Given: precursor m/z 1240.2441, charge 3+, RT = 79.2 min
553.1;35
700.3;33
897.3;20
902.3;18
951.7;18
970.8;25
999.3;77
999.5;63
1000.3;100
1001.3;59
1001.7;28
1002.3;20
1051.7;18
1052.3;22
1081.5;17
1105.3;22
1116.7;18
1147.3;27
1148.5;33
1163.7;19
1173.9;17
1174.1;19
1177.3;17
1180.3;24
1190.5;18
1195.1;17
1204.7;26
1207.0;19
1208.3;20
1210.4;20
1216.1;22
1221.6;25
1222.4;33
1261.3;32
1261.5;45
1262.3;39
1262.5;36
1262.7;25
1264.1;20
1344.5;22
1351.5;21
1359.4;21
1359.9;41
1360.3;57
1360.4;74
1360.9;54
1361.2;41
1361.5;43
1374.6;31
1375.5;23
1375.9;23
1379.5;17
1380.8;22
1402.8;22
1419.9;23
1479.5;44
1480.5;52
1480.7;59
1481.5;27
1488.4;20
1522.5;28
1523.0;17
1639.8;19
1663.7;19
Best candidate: [TMTpro]-ADNNFNK[Glutaryl]EQQNAFYEILNM[Oxidation]PNLN[Deamidated]EEQR, 0.10; or [TMTpro]-ADNNFNK[Glutaryl]EQQNAFYEILNM[Oxidation]PN[Deamidated]LNEEQR, 0.10; or [TMTpro]-ADNNFNK[Glutaryl]EQQNAFYEILN[Deamidated]M[Oxidation]PNLNEEQR, 0.05; or none of these, 0.75
Neutral mass: 3717.710 Da
Matched peaks for the leading candidate: {"y8": 1000.3, "y9": 1147.3, "y10": 1261.5, "y11": 1374.6, "y16++": 999.3, "y22+++": 951.7, "b7": 1222.4, "b8": 1351.5, "b9": 1479.5, "b13++": 970.8, "b14++": 1052.3, "b15++": 1116.7, "b19++": 1360.4, "b22++": 1522.5, "y8 isotope": 1001.3, "y10 isotope": 1262.3, "y11 isotope": 1375.5}

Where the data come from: Taxonomy: Homo sapiens. Sample details: material: pluripotent stem cell chromatin; extract: anti-PCGF3+5 chromatin immunoprecipitation (RIME). Proteolytic enzyme: trypsin. MS/MS on Orbitrap Fusion Lumos, fragmentation by CID. Fragments were measured at unit resolution, so match them within 0.5 m/z.